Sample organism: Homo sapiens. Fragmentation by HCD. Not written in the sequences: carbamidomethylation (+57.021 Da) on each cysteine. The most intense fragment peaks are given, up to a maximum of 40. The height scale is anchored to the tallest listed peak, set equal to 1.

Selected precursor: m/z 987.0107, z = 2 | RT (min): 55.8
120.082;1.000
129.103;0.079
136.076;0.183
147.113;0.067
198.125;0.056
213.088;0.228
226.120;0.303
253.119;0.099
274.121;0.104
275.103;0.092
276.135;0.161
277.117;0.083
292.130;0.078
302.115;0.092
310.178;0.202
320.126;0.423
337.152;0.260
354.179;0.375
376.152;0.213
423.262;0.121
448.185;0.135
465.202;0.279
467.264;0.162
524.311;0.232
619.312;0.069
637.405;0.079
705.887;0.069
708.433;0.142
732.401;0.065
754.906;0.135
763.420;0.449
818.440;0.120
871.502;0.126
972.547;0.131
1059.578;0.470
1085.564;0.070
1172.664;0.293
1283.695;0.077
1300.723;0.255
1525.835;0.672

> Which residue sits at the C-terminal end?
Residue: lysine (K).

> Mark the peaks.
  147.113 y(1) +K
  310.178 y(2) +Y
  423.262 y(3) +L
  524.311 y(4) +T
  708.433 y(6) +AL
  871.502 y(7) +Y
  972.547 y(8) +T
  1059.578 y(9) +S
  1172.664 y(10) +L
  1300.723 y(11) +Q
  1525.835 y(13) +PQ
  763.420 y(13)^2+
  320.126 b(3) +DGF
  448.185 b(4) +Q
  129.103 y(1)-18
  1283.695 y(11)-17
  705.887 y(12)-18^2+
  754.906 y(13)-17^2+
  818.440 y(14)-18^2+
  302.115 b(3)-18
  292.130 a(3)
  198.125 internal QP-28
  226.120 internal QP
  276.135 internal FQ
  354.179 internal QPQ
  467.264 internal PQQL
  120.082 immonium F
  136.076 immonium Y

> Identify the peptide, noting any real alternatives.
DGFQPQQLSTYALTLYK
Reliability: secure, 99%
Also possible: none close

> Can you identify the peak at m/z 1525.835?
Ion y(13) is the peak at m/z 1525.835: the last 13 residues (PQQLSTYALTLYK), charge 1+.

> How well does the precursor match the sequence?
theoretical_mz=987.0044; error=+6.4 ppm.

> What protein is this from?
Rab-like protein 2A (RABL2A, Q9UBK7), residues 44 to 60 (not unique: other genes encoding it, 1).